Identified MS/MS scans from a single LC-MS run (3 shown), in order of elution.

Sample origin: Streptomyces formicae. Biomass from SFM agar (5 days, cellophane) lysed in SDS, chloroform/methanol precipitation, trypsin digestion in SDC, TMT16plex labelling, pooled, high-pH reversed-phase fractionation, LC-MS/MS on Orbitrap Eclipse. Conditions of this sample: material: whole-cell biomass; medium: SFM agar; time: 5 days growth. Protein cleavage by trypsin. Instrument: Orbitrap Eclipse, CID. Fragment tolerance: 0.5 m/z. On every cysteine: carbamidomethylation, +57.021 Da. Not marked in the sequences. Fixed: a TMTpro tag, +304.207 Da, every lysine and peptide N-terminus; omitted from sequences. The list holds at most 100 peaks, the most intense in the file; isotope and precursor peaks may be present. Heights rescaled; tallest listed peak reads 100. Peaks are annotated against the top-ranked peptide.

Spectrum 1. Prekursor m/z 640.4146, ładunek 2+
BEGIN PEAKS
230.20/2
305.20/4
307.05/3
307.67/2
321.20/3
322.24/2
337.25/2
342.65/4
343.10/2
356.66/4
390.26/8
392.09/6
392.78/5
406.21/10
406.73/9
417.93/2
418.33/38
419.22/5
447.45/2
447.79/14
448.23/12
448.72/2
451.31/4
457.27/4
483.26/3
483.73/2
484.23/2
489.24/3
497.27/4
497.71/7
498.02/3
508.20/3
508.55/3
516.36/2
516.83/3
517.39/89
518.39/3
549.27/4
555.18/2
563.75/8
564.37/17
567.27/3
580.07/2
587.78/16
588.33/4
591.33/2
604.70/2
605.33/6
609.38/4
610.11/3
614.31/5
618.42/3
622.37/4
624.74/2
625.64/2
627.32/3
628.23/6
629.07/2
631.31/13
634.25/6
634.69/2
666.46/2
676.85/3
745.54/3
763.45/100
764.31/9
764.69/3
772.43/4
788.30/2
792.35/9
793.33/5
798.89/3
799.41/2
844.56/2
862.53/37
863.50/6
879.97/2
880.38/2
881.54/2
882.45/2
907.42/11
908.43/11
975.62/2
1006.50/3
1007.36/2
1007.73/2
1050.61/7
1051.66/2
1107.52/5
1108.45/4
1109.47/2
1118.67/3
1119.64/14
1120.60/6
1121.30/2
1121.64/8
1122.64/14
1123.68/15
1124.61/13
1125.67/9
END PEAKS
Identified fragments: y1 +K 451.31 | y3 +TG 609.38 | y4 +G 666.46 | y5 +P 763.45 | y6 +V 862.53 | b1 +I 418.33 | b2 +V 517.39 | b3 +P 614.31 | b5 +GT 772.43 | y5-H2O 745.54 | y6-H2O 844.56 | a1 390.26 | precursor-H2O++ 631.31 | b1 isotope 419.22 | b2 isotope 518.39 | y5 isotope 764.31 | y6 isotope 863.50
ID: IVPGTGK
Confidence: 99%
Precursor mass error: -0.8 ppm
Stretches of unproven order: none

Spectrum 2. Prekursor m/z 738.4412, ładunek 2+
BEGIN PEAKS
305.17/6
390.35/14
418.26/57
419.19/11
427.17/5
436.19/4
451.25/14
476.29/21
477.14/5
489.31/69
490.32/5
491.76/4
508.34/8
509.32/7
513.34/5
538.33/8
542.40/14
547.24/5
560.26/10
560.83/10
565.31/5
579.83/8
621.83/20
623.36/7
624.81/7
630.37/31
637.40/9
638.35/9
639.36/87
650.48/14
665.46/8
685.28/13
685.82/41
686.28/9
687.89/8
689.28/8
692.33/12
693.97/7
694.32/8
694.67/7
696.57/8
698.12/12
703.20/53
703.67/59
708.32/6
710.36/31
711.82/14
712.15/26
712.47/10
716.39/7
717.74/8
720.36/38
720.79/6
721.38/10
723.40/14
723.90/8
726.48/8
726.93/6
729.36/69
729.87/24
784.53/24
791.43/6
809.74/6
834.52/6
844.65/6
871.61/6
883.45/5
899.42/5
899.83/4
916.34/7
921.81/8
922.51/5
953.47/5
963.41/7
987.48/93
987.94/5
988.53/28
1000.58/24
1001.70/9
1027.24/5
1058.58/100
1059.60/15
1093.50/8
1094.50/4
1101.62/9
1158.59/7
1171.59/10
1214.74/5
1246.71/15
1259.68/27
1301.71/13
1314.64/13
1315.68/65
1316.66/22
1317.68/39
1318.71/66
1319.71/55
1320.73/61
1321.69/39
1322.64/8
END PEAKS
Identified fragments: y4 476.29 | y6 +SE 692.33 | y7 +V 791.43 | y9 +PV 987.48 | y10 +A 1058.58 | b1 +L 418.26 | b2 +A 489.31 | b5 +PVV 784.53 | b6 +S 871.61 | b7 +E 1000.58 | b8 +T 1101.62 | b9 +L 1214.74 | b10 +S 1301.71 | a1 390.35 | precursor-H2O++ 729.36 | b1 isotope 419.19 | y4 isotope 477.14 | b2 isotope 490.32 | b7 isotope 1001.70 | y10 isotope 1059.60
ID: LAPVVSETLSR
Confidence: 99%
Precursor mass error: -0.1 ppm
Stretches of unproven order: P3-V4

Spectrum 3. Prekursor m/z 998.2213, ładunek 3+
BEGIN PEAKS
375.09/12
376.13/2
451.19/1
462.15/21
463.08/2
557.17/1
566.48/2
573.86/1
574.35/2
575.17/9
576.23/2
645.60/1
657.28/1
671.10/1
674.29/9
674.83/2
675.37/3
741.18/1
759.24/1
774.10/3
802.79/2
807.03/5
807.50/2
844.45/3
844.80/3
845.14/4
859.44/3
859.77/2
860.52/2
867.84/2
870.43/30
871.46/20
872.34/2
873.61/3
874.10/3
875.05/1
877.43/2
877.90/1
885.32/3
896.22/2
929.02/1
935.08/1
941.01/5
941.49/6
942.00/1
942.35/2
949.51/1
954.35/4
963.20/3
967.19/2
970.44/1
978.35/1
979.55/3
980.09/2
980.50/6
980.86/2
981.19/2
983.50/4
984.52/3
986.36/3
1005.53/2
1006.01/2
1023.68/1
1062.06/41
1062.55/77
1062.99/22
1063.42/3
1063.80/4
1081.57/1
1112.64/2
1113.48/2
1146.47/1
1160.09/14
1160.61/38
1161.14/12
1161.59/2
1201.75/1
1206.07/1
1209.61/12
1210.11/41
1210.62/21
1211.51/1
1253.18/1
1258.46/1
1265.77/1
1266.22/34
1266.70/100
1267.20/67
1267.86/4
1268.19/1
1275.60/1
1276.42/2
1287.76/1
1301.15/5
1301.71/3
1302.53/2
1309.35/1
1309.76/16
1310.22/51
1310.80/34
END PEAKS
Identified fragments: y4 375.09 | y5 +S 462.15 | y6 +L 575.17 | y7 +V 674.29 | y9 +PV 870.43 | y10 +L 983.50 | y11 +E 1112.64 | b10++ 859.44 | b11++ +Y 941.01 | b12++ +E 1005.53 | b13++ +L 1062.55 | b15++ +PV 1160.61 | b16++ +V 1210.11 | b17++ +L 1266.70 | b18++ +S 1310.22 | y4 isotope 376.13 | y5 isotope 463.08 | y6 isotope 576.23 | y9 isotope 871.46 | y10 isotope 984.52 | y11 isotope 1113.48
ID: NKPVVTQNDLYELPVVLSPSGD
Confidence: 99%
Precursor mass error: +0.2 ppm
Stretches of unproven order: N1-L10, P14-V15, P19-D22